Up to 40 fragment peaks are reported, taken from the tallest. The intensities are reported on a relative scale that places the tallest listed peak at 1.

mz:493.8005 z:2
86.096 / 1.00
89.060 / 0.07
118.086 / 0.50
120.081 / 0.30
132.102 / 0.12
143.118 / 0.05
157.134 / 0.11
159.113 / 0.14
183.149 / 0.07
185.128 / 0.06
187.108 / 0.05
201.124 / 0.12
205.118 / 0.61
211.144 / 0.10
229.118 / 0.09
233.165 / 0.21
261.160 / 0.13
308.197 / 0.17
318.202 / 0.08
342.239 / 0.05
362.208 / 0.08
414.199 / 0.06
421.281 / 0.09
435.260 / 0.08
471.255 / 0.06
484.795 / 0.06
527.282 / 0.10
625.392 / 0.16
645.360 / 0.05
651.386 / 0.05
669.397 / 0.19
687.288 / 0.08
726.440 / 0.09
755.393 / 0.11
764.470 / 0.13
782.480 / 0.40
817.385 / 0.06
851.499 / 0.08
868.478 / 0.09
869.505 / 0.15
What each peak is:
* 118.086 = y1+ +V
* 205.118 = y2+ +S
* 318.202 = y3+ +L
* 625.392 = y6+ +PPL
* 726.440 = y7+ +T
* 261.160 = b2+ +FL
* 362.208 = b3+ +T
* 669.397 = b6+ +PPL
* 782.480 = b7+ +L
* 869.505 = b8+ +S
* 187.108 = y2-H2O+
* 651.386 = b6-H2O+
* 764.470 = b7-H2O+
* 851.499 = b8-H2O+
* 233.165 = a2+
* 484.795 = p-H2O++
* 183.149 = int PL-CO
* 201.124 = int LS
* 211.144 = int PL
* 308.197 = int PPL
* 421.281 = int PPLL
* 86.096 = imm(L/I)
* 120.081 = imm(F)
Suggested sequence: FLTPPLLSV
How sure: 99%
Also possible: none found
Mods: none | Elemental formula: C49H79N9O12 | Theoretical neutral mass: 985.5848 Da | Matched intensity: 78% | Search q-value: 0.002 | Protein match: AP-2 complex subunit alpha-1 (AP2A1, O95782) | Residues: 834-842 | Residues whose order the peaks leave open: F1-L2, P4-L6

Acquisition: The sample was obtained from Homo sapiens. Measurement was carried out with no protease digestion. The instrument was Orbitrap Fusion, and the fragmentation method was HCD.